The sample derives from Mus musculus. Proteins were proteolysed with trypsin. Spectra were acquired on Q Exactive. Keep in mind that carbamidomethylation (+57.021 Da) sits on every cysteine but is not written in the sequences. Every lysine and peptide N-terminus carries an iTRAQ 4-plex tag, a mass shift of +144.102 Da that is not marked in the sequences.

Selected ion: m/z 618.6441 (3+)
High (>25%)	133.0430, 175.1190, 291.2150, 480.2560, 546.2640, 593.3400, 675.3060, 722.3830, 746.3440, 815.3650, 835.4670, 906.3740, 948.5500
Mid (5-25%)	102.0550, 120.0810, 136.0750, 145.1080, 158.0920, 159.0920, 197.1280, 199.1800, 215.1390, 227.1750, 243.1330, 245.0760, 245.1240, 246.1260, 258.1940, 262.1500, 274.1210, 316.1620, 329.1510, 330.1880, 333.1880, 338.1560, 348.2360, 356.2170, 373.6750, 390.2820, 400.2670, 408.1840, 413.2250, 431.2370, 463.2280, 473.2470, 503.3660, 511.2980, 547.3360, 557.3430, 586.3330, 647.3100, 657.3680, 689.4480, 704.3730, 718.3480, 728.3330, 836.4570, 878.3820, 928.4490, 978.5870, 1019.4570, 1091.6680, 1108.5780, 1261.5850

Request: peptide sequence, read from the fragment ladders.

The 3+ precursor at m/z 618.6441 corresponds to a neutral mass of 1852.910 Da.

y series, read from the C-terminus, beginning at water plus a proton (19.018):
y1 175.1190: +156.1012 = R
y2 262.1500: +87.0310 = S
y3 333.1880: +71.0380 = A
y4 480.2560: +147.0680 = F
y5 593.3400: +113.0840 = L/I
y6 722.3830: +129.0430 = E
y7 835.4670: +113.0840 = L/I
y8 948.5500: +113.0830 = L/I
y9 1108.5780: +160.0280 = C(+57.02)
Interval from the last y ion to the full peptide (MH+): 745.34 = an unresolved gap

Take a proton (1.007) as the start and read the b series from the N-terminus:
b? 330.1880: +329.1807 = possibly A + N, or G + Q, after taking off the terminal +144.10 (order not shown)
b? 431.2370: +101.0490 = T
b? 546.2640: +115.0270 = D
b? 675.3060: +129.0420 = E
b? 746.3440: +71.0380 = A
b? 906.3740: +160.0300 = C(+57.02)
b? 1019.4570: +113.0830 = L/I
b? 1261.5850: +242.1280 = possibly E + L/I (order not shown)

That gives [gap 329.1807]TDEACLLELFASR; these steps do not settle the rest. Any L could be I.

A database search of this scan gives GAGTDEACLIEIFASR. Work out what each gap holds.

Gap 329.1807 -> [+144.1021]-GAG (329.182)
Its calculated mass is 1852.911 Da, and the precursor gives 1852.910.

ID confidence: 99%
Peak annotations: 102.0550 [imm E], 120.0810 [imm F], 133.0430 [imm C(cam)], 145.1080 [tag ion], 158.0920 [y1-NH3], 175.1190 [y1], 199.1800 [internal LI-CO], 215.1390 [internal IE-CO], 227.1750 [internal LI], 243.1330 [internal IE], 245.0760 [internal DE], 245.1240 [y2-NH3], 246.1260 [internal CL-CO], 262.1500 [y2], 274.1210 [internal CL], 316.1620 [y3-NH3], 330.1880 [b3], 333.1880 [y3], 356.2170 [internal LIE], 413.2250 [b4-H2O], 431.2370 [b4], 463.2280 [y4-NH3], 480.2560 [y4], 546.2640 [b5], 593.3400 [y5], 647.3100 [a6], 675.3060 [b6], 704.3730 [y6-H2O], 718.3480 [a7], 722.3830 [y6], 728.3330 [b7-H2O], 746.3440 [b7], 835.4670 [y7], 878.3820 [a8], 906.3740 [b8], 948.5500 [y8], 1019.4570 [b9], 1108.5780 [y9], 1261.5850 [b11]